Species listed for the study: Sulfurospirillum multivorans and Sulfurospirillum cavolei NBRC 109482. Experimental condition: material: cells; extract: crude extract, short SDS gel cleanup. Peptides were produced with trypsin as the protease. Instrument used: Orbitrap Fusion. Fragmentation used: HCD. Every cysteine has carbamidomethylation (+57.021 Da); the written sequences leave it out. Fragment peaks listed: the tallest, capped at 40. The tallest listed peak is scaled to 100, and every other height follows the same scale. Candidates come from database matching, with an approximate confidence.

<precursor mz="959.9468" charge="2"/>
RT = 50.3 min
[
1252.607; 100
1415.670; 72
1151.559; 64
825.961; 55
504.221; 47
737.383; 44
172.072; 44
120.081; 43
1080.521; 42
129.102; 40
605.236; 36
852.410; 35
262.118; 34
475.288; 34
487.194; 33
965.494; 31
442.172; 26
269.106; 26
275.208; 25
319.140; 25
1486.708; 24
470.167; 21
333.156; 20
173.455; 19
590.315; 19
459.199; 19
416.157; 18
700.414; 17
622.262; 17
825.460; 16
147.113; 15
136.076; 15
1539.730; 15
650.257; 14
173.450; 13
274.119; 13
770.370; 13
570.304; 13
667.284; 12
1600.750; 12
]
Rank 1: GNFNAYTADIDFDAEKK, almost certain, 99%
Formula: C85H123N21O30
Monoisotopic mass: 1917.8745 Da
Precursor error: +2.4 ppm
Intensity explained: 73%
Order not shown by the fragments: G1-N2, A14-E15
Labelled peaks: 120.081: F immonium, 129.102: y1-H2O+, 136.076: Y immonium, 147.113: y1+, 172.072: b2+, 262.118: int NF, 275.208: y2+, 319.140: b3+, 333.156: int FNA, 416.157: b4-NH3+, 475.288: y4+, 487.194: b5-NH3+, 504.221: b5+, 590.315: y5+, 650.257: b6-NH3+, 667.284: b6+, 737.383: y6+, 852.410: y7+, 965.494: y8+, 1080.521: y9+, 1151.559: y10+, 1252.607: y11+, 1415.670: y12+, 1486.708: y13+, 1600.750: y14+